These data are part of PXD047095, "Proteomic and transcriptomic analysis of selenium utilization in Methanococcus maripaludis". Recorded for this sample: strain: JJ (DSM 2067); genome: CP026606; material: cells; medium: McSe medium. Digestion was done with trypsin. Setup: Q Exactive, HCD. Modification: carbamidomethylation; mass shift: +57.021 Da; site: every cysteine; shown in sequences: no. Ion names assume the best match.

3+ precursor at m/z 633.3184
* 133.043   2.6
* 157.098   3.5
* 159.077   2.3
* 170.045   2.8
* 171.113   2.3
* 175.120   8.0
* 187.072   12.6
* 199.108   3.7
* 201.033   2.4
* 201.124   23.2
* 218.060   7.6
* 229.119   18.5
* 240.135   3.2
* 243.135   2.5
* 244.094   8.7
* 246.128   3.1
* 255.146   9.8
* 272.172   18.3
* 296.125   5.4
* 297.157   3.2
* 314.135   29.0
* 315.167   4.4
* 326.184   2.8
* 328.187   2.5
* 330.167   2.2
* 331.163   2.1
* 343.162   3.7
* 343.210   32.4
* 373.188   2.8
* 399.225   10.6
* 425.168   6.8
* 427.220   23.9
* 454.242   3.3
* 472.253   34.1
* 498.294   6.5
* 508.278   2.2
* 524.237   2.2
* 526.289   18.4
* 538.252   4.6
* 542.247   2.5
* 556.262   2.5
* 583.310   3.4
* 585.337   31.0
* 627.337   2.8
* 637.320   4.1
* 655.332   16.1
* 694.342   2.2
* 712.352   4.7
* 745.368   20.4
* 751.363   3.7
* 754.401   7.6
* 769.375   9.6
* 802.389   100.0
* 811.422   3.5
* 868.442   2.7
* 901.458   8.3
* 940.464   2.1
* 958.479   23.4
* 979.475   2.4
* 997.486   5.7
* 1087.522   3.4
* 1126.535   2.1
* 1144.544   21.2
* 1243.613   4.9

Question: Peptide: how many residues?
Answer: Number of residues: 18.

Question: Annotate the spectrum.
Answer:
175.12 → y1 +R
272.17 → y2 +P
343.21 → y3 +A
472.25 → y4 +E
585.34 → y5 +L
745.37 → y6 +C
373.19 → y6++
802.39 → y7 +G
901.46 → y8 +V
958.48 → y9 +G
1087.52 → y10 +E
1144.54 → y11 +G
1243.61 → y12 +V
229.12 → b2 +VE
427.22 → b4 +PT
542.25 → b5 +D
655.33 → b6 +L
754.40 → b7 +V
811.42 → b8 +G
940.46 → b9 +E
997.49 → b10 +G
255.15 → y2-NH3
326.18 → y3-NH3
454.24 → y4-H2O
1126.54 → y11-H2O
524.24 → b5-H2O
637.32 → b6-H2O
979.48 → b10-H2O
201.12 → a2
399.23 → a4
627.34 → a6
157.10 → int. VG
159.08 → int. GE-CO
171.11 → int. PT-CO
187.07 → int. GE
199.11 → int. PT
218.06 → int. GC
243.14 → int. LE
244.09 → int. GEG
296.13 → int. PTD-H2O
314.14 → int. PTD
328.19 → int. DLV
330.17 → int. TDL
343.16 → int. VGEG
526.29 → int. PTDLV
583.31 → int. PTDLVG
133.04 → imm. C(cam)

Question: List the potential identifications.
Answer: VEPTDLVGEGVGCLEAPR, very high, 99%

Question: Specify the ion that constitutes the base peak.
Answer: m/z 802.389: y7, the last 7 residues (GCLEAPR), charge 1+.

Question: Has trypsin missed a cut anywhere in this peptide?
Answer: None were missed.